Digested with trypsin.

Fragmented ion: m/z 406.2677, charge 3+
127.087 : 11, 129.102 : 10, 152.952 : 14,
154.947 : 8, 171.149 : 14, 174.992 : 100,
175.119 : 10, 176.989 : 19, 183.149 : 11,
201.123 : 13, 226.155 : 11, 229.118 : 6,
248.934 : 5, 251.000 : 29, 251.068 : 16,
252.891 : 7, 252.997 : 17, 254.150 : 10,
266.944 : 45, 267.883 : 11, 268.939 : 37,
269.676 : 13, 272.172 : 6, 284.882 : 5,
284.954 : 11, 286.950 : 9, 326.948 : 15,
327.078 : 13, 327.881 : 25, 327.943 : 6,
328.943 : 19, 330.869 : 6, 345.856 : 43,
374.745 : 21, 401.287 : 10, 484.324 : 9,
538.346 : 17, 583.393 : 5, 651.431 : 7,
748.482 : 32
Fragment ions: y1 +R 175.119 | y3 +LL 401.287 | y4 +H 538.346 | y4++ 269.676 | y5 +L 651.431 | y6 +P 748.482 | y6++ 374.745 | b2-NH3 254.150 | b2-H2O++ 127.087 | b4-H2O++ 226.155
Possible sequences:
1. VK(+43.01)VVPLHLLR (0.85)
Chemical formula: C57H101N17O12
Share of listed intensity explained: 21%
Taxon: Salpingoeca rosetta
Observed mass: 1215.781 Da